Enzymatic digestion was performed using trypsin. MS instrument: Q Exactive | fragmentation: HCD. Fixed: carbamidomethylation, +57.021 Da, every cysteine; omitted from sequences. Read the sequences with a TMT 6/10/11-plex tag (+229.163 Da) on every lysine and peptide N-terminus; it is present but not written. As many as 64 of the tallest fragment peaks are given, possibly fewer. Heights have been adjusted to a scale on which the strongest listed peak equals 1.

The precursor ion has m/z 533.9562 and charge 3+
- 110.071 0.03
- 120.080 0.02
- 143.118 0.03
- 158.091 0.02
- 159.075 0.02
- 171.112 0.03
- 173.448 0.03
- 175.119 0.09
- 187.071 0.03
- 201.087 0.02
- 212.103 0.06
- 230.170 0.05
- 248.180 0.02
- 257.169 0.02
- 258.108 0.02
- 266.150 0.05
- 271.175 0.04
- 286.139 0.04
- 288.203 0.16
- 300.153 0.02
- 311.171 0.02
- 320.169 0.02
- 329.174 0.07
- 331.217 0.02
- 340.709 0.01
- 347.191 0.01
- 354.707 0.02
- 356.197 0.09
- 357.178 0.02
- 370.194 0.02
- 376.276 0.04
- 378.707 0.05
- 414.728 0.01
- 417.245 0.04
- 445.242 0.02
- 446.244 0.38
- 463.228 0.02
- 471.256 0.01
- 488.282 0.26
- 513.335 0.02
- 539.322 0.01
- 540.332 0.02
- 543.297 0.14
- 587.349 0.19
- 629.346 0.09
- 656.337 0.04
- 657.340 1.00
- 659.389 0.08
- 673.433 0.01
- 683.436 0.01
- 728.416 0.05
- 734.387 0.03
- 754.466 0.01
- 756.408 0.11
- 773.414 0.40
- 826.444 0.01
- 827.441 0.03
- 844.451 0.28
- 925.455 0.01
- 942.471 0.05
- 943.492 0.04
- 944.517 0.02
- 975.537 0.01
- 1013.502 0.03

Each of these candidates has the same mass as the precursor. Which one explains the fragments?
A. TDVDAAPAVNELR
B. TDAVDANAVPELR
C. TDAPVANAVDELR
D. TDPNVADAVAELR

D; TDPNVADAVAELR. Tally of matched b and y ions: 6 for A, 5 for B, 5 for C and 15 for D.

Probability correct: 0.99
Fragment ions: 143.12 = internal-VA-CO, 158.09 = y1-NH3, 159.08 = internal-AD-CO, 171.11 = internal-VA, 175.12 = y1, 187.07 = internal-AD, 201.09 = internal-AE, 212.10 = internal-PN, 230.17 = cleaved tag, 258.11 = internal-ADA, 271.18 = y2-NH3, 286.14 = internal-VAD, 288.20 = y2, 300.15 = internal-VAE, 311.17 = internal-PNV, 331.22 = b1, 357.18 = internal-VADA, 417.25 = y3, 446.24 = b2, 471.26 = y4-NH3, 488.28 = y4, 543.30 = b3, 587.35 = y5, 629.35 = a4, 657.34 = b4, 728.42 = a5, 756.41 = b5, 773.41 = y7, 826.44 = y8-H2O, 827.44 = b6, 844.45 = y8, 942.47 = b7, 1013.50 = b8